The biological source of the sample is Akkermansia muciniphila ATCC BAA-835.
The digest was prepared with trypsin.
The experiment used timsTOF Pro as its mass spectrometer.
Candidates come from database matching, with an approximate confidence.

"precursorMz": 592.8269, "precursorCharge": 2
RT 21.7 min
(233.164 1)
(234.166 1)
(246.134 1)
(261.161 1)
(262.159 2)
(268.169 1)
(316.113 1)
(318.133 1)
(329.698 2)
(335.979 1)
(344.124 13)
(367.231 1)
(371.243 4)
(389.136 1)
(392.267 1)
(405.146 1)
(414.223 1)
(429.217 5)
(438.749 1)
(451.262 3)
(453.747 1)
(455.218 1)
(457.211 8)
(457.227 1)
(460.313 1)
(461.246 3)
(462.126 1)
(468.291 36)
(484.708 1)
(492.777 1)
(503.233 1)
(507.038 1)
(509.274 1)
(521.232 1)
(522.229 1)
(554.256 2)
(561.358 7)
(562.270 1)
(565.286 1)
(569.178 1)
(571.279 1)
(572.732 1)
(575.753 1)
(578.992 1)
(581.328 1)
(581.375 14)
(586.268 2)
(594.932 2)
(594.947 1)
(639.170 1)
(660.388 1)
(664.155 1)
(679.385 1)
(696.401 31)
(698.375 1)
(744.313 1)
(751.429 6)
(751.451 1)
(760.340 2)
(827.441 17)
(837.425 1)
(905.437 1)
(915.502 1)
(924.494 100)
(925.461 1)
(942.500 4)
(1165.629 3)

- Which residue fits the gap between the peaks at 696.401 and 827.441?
  The residue mass of methionine (M) is 131.040, which matches the gap of 131.040.

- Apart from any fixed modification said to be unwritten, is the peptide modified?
  No, none.

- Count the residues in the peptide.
  Its length is 10 residues.

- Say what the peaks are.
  {"371.243": "y3 +PVR", "468.291": "y4 +P", "581.375": "y5 +L", "696.401": "y6 +D", "827.441": "y7 +M", "414.223": "y7²⁺", "924.494": "y8 +P", "261.161": "b2 +FL", "451.262": "y4-NH3", "453.747": "y8-H2O²⁺", "586.268": "b5-H2O", "233.164": "a2", "344.124": "int PMD", "457.211": "int LPMD"}

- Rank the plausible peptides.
  FLPMDLPPVR
Estimated confidence: 99%